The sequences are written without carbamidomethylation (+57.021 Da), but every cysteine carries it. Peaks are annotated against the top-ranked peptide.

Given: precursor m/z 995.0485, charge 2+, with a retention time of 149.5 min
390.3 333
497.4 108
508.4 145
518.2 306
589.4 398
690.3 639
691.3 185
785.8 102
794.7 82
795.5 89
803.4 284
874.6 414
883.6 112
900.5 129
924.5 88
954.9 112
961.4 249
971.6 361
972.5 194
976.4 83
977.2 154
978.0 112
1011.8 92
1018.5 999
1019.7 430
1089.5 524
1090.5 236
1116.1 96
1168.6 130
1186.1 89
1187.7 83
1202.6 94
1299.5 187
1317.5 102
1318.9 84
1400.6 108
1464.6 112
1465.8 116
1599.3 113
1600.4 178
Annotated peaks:
390.3 → y3
497.4 → a5
508.4 → b5-NH3
518.2 → y4
589.4 → y5
690.3 → y6
691.3 → y6 isotope
803.4 → y7
874.6 → y8
883.6 → b8-NH3
900.5 → b8
961.4 → y9
971.6 → b9
972.5 → b9 isotope
1018.5 → y10
1019.7 → y10 isotope
1089.5 → y11
1090.5 → y11 isotope
1168.6 → b12-H2O
1202.6 → y12
1299.5 → b13 or y13-H2O
1317.5 → y13
1400.6 → b14
1464.6 → y14
Best hit: ALLNIFDIAGSALTAQSQR
Match confidence: 99%
Mods: none; Molecular formula: C87H145N25O28; Intensity explained: 80%; Cleavages seen: 12 of 18; Protein: Flagellar basal-body rod protein FlgC (flgC, P0ABX4)

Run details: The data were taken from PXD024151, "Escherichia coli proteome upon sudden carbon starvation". The analysed material came from Escherichia coli. Sample conditions: material: cells. Protease: trypsin. The measurements used LTQ Orbitrap Elite as the mass spectrometer and CID for fragmentation. The fragment scans are low resolution (about ±0.5 m/z).